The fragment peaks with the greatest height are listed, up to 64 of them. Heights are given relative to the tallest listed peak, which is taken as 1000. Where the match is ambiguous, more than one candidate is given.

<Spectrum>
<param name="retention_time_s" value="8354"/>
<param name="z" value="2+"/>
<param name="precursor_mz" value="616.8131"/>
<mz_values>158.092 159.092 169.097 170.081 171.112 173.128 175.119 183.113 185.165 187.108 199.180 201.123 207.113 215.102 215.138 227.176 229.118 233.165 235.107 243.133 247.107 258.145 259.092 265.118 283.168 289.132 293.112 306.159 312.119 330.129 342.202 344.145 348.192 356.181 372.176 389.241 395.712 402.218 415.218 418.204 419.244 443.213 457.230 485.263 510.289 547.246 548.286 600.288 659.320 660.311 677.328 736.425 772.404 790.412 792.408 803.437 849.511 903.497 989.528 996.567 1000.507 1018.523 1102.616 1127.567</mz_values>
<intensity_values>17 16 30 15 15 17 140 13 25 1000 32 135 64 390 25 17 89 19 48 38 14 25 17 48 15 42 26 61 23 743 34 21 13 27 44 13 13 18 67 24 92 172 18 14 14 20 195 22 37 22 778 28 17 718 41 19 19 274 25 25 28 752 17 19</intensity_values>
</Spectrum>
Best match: DVDLIEEIMR, 99%
Modifications: none | Precursor mass error: -0.2 ppm | Intensity explained: 89% | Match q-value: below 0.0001 | Precursor neutral mass: 1231.612 Da
Fragment matches: 158.092 [y1-NH3] | 175.119 [y1] | 187.108 [a2] | 199.180 [int LI-CO] | 201.123 [int DL-CO] | 215.102 [b2] | 215.138 [int IE-CO] | 227.176 [int LI] | 229.118 [int DL] | 243.133 [int IE] | 259.092 [int EE] | 289.132 [y2-NH3] | 306.159 [y2] | 312.119 [b3-H2O] | 330.129 [b3] | 342.202 [int DLI] | 372.176 [int IEE] | 395.712 [y6++] | 402.218 [y3-NH3] | 415.218 [a4] | 419.244 [y3] | 443.213 [b4] | 485.263 [int LIEE] | 548.286 [y4] | 659.320 [y5-H2O] | 677.328 [y5] | 772.404 [y6-H2O] | 790.412 [y6] | 903.497 [y7] | 1000.507 [y8-H2O] | 1018.523 [y8]

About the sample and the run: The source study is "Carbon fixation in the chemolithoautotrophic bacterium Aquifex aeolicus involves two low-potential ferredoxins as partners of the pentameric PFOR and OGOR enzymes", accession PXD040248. Source organism: Aquifex aeolicus. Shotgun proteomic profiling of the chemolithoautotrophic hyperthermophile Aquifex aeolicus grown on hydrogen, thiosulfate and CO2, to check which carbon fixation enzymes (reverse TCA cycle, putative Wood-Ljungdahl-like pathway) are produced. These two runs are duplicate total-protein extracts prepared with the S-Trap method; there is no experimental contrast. Experimental condition: strain: VF5; material: cells; medium: SME mineral medium with thiosulfate under H2/CO2; time: late exponential phase; extract: total protein extract (5% SDS), S-Trap digestion. Peptides were produced with trypsin as the protease. Instrument and fragmentation method: Q Exactive, HCD.